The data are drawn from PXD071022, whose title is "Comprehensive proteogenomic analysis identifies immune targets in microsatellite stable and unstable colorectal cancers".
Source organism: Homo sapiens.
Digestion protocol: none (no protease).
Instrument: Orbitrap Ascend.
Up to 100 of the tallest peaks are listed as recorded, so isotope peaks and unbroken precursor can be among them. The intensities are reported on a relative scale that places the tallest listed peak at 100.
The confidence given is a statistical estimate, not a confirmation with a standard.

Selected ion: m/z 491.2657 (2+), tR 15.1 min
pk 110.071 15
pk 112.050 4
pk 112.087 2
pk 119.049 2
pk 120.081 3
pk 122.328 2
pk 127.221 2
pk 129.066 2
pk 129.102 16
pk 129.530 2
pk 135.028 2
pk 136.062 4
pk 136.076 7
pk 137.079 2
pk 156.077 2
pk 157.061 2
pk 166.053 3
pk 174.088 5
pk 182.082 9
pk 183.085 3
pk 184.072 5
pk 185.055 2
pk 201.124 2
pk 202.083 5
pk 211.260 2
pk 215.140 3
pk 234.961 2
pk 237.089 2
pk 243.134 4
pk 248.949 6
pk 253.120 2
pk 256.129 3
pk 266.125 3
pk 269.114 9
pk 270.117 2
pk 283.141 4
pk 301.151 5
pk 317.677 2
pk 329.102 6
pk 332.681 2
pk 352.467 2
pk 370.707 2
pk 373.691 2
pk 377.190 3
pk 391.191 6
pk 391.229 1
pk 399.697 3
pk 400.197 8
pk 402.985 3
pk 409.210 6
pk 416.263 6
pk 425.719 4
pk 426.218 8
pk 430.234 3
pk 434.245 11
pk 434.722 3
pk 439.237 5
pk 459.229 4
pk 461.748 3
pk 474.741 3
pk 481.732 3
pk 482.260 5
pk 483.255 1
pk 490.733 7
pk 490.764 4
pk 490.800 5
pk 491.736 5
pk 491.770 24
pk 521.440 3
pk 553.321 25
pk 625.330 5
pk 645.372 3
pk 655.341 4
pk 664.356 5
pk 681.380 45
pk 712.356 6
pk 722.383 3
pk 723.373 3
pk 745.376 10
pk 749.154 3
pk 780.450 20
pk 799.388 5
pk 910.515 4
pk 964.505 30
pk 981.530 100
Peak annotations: y3 +RQL 416.26, y4 +H 553.32, y5 +Q 681.38, y6 +V 780.45, y7^2+ +S 434.25, b2 +NS 202.08, b3 +V 301.15, b7^2+ 425.72, y2-17 243.13, y5-17 664.36, y5-17^2+ 332.68, b2-18 184.07, b2-17 185.06, b3-18 283.14, a2 174.09, parent-18^2+ 482.26, parent 981.53, immonium H 110.07, immonium R-17 112.09
Proposed sequence: NSVQHRQL
Probability correct: 0.99
Modifications: none
Backbone bonds with an ion: 6 of 7
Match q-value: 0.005
Protein match: Acetyl-CoA carboxylase 1 (ACACA, Q13085)
Precursor neutral mass: 980.517 Da
Stretches of unproven order: R6-Q7